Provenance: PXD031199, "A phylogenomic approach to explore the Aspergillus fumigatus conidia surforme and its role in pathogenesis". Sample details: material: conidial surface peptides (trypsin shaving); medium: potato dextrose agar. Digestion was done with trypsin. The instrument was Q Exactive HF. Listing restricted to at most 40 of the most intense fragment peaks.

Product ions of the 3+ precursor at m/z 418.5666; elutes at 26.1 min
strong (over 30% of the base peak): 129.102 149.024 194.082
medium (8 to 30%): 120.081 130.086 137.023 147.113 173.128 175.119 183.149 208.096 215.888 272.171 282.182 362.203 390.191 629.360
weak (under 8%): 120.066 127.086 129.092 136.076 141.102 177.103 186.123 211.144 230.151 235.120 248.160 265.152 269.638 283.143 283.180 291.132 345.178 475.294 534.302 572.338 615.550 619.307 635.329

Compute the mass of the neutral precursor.
(m/z − 1.00728) × 3 = 1252.678 Da.

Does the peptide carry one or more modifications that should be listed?
No, none to report.

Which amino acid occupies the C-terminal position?
K, lysine.

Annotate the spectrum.
y1 = 147.113, y2 = 248.160, y3 = 362.203, y5 = 572.338, y6 = 629.360, y1-H2O = 129.102, y1-NH3 = 130.086, y2-H2O = 230.151, y3-NH3 = 345.178

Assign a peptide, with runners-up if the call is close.
NPIDGKGPINTK
How sure: high, 99%

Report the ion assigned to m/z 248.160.
The ion y2 accounts for m/z 248.160: the last 2 residues (TK), charge 1+.

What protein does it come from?
ATP synthase subunit alpha (Aud_009183, A0A8E0V0K7, Aspergillus udagawae), residues 159 to 170; the same sequence is also encoded elsewhere (other genes: 4).

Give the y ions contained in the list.
y1, y2, y3, y5 and y6.

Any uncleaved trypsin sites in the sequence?
1 altogether: after K6.